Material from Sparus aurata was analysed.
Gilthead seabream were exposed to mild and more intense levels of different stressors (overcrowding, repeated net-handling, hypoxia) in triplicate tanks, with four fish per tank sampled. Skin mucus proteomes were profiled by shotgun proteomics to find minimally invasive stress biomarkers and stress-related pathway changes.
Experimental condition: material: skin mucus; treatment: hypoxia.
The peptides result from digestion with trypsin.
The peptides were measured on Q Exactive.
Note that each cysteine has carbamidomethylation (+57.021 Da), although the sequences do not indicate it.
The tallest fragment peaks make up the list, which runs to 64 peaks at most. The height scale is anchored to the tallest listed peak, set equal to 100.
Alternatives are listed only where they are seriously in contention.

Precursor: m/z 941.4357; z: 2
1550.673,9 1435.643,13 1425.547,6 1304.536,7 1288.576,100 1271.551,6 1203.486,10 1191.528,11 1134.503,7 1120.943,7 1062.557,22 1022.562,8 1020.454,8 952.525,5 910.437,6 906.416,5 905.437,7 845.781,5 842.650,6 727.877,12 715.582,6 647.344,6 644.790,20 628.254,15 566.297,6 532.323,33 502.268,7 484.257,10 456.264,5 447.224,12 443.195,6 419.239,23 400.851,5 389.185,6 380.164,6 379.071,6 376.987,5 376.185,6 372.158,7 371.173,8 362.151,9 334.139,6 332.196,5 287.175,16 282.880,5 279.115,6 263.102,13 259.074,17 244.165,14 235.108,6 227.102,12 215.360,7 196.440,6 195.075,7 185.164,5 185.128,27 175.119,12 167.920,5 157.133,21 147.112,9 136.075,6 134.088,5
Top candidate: ALFDFPGNDEEDLPFR (prob. 99%)
Precursor mass error: -0.7 ppm | Explained intensity: 51% | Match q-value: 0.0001 | Protein match: Adapter molecule crk (CRK, A0A671VWD4) | Protein's organism: Sparus aurata | Neutral mass: 1880.857 Da | Residues whose order the peaks leave open: A1-L2, P14-F15
Assignments: 175.119 = y1+, 419.239 = y3+, 532.323 = y4+, 647.344 = y5+, 905.437 = y7+, 1020.454 = y8+, 1134.503 = y9+, 1191.528 = y10+, 1288.576 = y11+, 644.790 = y11++, 1435.643 = y12+, 1550.673 = y13+, 185.128 = b2+, 332.196 = b3+, 447.224 = b4+, 1271.551 = y11-NH3+, 157.133 = a2+, 235.108 = int. FD-CO, 263.102 = int. FD, 376.185 = int. LFD